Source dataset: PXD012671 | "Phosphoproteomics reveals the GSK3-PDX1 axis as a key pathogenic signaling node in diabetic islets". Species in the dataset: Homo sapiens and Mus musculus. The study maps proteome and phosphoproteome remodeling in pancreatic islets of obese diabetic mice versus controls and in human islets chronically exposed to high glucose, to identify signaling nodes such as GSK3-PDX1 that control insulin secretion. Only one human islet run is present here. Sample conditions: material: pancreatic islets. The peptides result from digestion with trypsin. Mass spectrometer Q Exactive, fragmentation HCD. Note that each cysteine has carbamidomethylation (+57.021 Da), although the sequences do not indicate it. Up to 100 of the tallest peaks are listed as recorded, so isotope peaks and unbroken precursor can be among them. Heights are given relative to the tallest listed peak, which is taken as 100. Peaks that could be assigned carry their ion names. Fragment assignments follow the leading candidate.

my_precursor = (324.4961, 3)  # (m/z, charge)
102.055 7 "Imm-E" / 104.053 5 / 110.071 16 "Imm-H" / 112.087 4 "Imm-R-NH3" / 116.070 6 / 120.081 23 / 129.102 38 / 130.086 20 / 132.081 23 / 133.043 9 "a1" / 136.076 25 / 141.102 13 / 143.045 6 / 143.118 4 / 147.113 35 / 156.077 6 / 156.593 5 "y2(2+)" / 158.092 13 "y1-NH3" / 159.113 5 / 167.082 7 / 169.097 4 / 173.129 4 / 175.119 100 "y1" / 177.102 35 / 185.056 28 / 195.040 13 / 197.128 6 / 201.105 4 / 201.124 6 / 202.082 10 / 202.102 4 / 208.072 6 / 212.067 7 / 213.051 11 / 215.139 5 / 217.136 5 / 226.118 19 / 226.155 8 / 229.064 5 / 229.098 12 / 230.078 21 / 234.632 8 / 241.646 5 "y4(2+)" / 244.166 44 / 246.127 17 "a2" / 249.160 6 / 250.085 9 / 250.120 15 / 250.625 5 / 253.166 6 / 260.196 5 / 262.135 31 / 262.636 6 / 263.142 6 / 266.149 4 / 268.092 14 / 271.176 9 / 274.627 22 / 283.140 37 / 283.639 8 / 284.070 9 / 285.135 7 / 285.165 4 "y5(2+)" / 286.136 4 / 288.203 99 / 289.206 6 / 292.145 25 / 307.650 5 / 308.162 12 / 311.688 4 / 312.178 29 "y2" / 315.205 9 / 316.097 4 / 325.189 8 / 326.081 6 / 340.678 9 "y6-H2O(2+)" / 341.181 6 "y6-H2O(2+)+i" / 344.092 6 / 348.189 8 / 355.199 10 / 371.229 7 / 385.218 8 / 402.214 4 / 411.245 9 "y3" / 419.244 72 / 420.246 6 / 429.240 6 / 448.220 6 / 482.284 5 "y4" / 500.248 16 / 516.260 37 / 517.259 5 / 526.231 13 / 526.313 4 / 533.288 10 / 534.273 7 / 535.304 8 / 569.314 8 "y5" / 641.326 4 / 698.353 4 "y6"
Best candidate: CLESAVHR, 98%
Elemental formula: C39H66N14O13S
Theoretical neutral mass: 970.4654 Da
Cleavages seen: 6 of 7
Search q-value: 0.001
Precursor neutral mass: 970.466 Da